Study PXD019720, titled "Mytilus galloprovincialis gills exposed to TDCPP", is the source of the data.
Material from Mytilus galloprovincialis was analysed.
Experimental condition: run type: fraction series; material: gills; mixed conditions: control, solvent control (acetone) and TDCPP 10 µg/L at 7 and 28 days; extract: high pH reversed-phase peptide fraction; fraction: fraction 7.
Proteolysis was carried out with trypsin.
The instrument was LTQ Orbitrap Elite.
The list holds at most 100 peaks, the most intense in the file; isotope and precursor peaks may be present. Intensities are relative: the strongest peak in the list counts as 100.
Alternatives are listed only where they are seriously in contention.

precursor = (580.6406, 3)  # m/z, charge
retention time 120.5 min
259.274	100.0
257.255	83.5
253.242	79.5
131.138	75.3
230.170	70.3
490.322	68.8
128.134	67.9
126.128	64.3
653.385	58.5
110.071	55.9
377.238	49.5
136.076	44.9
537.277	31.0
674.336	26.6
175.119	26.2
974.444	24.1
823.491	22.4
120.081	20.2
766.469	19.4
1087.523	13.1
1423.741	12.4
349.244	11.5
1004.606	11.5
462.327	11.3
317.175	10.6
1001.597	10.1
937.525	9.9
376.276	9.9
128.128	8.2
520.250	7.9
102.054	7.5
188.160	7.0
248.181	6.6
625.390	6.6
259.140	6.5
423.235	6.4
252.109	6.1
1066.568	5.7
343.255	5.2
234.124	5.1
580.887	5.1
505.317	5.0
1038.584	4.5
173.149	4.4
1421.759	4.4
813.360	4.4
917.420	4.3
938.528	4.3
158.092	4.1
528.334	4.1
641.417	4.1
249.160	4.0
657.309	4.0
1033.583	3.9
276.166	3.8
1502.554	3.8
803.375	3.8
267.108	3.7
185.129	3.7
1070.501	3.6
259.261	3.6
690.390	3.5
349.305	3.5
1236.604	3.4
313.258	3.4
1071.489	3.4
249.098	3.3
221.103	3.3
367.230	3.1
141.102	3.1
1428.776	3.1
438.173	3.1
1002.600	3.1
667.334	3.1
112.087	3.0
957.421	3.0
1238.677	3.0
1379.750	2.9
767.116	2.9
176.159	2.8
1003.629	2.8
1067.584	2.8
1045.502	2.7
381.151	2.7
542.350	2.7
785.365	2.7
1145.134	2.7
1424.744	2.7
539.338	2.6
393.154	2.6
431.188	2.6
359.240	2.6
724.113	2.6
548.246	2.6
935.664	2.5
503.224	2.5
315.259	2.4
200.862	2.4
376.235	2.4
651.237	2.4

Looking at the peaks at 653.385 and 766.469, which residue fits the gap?
The residue matching the gap of 113.084 is leucine or isoleucine (L/I), residue mass 113.084.

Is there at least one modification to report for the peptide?
Yes, modified as follows: a TMT 6/10/11-plex tag on the N-terminus.

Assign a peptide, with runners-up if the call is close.
(+229.16)-FIYLGNEHNFTR, 99%

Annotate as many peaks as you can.
175.119 → y_1
276.166 → y_2
423.235 → y_3
537.277 → y_4
674.336 → y_5
803.375 → y_6
917.420 → y_7
974.444 → y_8
1087.523 → y_9
377.238 → b_1
490.322 → b_2
653.385 → b_3
766.469 → b_4
823.491 → b_5
937.525 → b_6
1066.568 → b_7
158.092 → y_1-NH3
259.140 → y_2-NH3
520.250 → y_4-NH3
657.309 → y_5-NH3
785.365 → y_6-H2O
957.421 → y_8-NH3
1070.501 → y_9-NH3
349.244 → a_1
462.327 → a_2
625.390 → a_3
1038.584 → a_7
249.098 → EH-H2O internal
252.109 → HN internal
267.108 → EH internal
381.151 → NEH internal
438.173 → GNEH internal
102.054 → Imm-E
110.071 → Imm-H
112.087 → Imm-R-NH3
120.081 → Imm-F
136.076 → Imm-Y
230.170 → cleaved tag
126.128 → reporter
128.128 → reporter
128.134 → reporter
131.138 → reporter
938.528 → b_6 iso1

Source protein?
Guanine deaminase (MGAL_10B030235, A0A8B6HCR3), residues 294 to 305.

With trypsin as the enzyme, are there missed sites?
None present.